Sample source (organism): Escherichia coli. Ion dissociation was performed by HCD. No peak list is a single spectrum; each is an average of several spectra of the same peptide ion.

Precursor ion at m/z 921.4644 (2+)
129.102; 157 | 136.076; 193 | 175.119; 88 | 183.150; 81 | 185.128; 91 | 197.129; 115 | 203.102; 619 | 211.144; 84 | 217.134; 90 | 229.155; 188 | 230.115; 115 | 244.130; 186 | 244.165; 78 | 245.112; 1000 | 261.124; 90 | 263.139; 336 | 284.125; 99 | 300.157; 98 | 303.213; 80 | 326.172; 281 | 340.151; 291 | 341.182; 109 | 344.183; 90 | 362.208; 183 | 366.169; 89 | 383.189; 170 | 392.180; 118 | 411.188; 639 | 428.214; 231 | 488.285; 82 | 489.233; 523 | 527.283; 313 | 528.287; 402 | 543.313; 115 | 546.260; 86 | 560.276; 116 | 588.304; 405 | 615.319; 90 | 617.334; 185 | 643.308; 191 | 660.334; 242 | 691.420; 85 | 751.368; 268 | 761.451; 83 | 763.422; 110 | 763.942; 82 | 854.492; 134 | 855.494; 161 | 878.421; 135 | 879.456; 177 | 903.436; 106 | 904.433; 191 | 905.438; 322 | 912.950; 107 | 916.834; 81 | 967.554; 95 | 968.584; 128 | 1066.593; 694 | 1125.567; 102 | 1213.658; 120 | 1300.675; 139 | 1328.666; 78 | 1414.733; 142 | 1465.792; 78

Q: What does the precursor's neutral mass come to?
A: Result 1840.914 Da; calc: (m/z − 1.00728) × 2.

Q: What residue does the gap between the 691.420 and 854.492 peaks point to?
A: The observed gap, 163.072, agrees with the residue mass of tyrosine (Y), 163.063.

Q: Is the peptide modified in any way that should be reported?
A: Yes, it bears deamidation on N7.

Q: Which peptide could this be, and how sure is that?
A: {"LADQNSN[Deamidated]MLYQFIRK": "very high, 99%"}

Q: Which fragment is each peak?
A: y(2) (303.21) | y(5) (691.42) | y(6) (854.49) | y(7) (967.55) | y(9) (1213.66) | y(10) (1300.68) | y(11) (1414.73) | b(2) (185.13) | b(3) (300.16) | b(4) (428.21) | y(1)-H2O (129.10) | b(4)-NH3 (411.19) | p-NH3 2+ (912.95) | imm Y (136.08)

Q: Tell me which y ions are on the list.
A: y2, y5, y6, y7, y9, y10 and y11.